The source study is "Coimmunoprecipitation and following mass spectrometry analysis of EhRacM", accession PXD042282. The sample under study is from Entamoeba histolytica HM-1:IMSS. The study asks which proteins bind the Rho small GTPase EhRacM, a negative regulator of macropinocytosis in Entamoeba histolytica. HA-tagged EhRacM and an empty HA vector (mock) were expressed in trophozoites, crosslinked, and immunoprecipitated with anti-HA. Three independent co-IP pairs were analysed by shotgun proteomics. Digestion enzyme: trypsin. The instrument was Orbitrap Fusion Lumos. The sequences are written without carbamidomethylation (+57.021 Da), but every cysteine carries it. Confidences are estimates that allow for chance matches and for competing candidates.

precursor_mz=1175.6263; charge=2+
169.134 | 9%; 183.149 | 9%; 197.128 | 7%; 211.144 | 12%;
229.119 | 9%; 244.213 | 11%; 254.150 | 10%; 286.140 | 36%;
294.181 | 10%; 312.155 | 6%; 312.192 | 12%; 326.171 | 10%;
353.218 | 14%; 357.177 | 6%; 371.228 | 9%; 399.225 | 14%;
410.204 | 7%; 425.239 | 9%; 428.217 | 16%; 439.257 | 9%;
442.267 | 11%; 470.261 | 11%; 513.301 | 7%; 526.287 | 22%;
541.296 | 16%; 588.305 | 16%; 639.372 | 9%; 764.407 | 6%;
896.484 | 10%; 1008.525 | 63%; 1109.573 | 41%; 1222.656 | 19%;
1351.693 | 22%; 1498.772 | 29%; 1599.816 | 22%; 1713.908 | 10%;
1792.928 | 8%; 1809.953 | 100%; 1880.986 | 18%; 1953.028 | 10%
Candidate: DLGLAAPLTFEITPFSQNFIR
Confidence: 0.99
Modifications: none; Error: +0.5 ppm; Matched intensity: 78%; Taxon: Entamoeba histolytica; Measured neutral mass: 2349.238 Da; Order taken from the database: D1-L2, P7-L8, P14-F15, S16-R21
Matched peaks:
mz,ion
764.407,y6
1008.525,y8
1109.573,y9
1222.656,y10
1351.693,y11
1498.772,y12
1599.816,y13
1809.953,y15
1880.986,y16
229.119,b2
286.140,b3
399.225,b4
470.261,b5
541.296,b6
1792.928,y15-NH3
896.484,y15-H2O++
371.228,a4
442.267,a5
513.301,a6
183.149,internal PL-CO
211.144,internal PL
294.181,internal PLT-H2O
312.192,internal PLT
353.218,internal LAAP
588.305,internal PLTFE